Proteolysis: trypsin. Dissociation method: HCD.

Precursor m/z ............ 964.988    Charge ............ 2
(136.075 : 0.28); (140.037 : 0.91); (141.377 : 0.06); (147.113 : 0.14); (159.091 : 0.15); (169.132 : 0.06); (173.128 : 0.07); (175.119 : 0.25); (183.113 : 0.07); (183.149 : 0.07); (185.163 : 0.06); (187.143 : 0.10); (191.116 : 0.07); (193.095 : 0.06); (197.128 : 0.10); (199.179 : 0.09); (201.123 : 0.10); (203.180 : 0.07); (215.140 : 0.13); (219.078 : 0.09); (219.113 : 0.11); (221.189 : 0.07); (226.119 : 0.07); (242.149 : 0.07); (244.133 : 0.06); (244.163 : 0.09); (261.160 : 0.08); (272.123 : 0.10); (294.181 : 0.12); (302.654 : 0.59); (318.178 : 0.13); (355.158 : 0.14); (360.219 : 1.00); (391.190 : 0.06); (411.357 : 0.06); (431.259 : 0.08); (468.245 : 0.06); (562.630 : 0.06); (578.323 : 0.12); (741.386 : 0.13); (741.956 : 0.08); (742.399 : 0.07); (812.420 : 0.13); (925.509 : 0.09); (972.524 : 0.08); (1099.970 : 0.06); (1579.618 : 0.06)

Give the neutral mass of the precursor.
The calculation (m/z − 1.00728) × 2 returns 1927.961 Da.

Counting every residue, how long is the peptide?
A total of 18 residues.

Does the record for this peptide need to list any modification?
None to report.

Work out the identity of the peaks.
imm. Y 136.08, b4-H2O 355.16, y1 147.11, y7 812.42, y3 318.18, y6 741.39, y5 578.32, b3 272.12, y8 925.51, y2 261.16, y4 431.26, b5-H2O 468.25, a3 244.13

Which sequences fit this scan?
DGVTLFDANAIAYFLGNK (firm, 99%)

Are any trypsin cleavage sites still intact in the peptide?
None were missed.

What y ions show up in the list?
y1, y2, y3, y4, y5, y6, y7 and y8.

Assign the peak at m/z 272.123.
Assignment for m/z 272.123: b3, i.e. the first 3 residues (DGV), charge 1+.

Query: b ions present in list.
b3.